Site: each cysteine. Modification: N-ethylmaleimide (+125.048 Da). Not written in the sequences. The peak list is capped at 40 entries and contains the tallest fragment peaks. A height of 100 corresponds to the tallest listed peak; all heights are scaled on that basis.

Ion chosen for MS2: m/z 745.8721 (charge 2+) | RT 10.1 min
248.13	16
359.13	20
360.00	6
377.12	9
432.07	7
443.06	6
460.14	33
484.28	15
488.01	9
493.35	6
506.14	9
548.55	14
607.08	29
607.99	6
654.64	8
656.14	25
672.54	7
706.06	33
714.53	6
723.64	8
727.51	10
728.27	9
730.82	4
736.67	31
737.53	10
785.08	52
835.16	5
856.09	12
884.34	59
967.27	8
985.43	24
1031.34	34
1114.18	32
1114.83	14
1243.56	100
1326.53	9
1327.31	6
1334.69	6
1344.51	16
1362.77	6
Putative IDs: {"RSSEPVEVTEETK": "99%"}
PTMs: none; Formula: C61H103N17O26; Precursor error: +2.4 ppm; Cleavages seen: 9 of 12; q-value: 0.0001; Neutral mass: 1489.730 Da
Peaks accounted for: 248.13 -> y2, 377.12 -> y3, 506.14 -> y4, 607.08 -> y5, 706.06 -> y6, 835.16 -> y7, 1031.34 -> y9, 1334.69 -> y12, 460.14 -> b4, 656.14 -> b6, 785.08 -> b7, 884.34 -> b8, 985.43 -> b9, 493.35 -> b9 2+, 1114.18 -> b10, 1243.56 -> b11, 1344.51 -> b12, 359.13 -> y3-H2O, 488.01 -> y4-H2O, 443.06 -> b4-NH3, 967.27 -> b9-H2O, 484.28 -> b9-H2O 2+, 1326.53 -> b12-H2O, 432.07 -> a4, 736.67 -> parent-H2O 2+, 607.99 -> y5 M+1

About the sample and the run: The sample was digested using trypsin. MS/MS on Orbitrap Fusion Lumos, fragmentation by CID. Expect fragment mass errors of up to 0.5 m/z.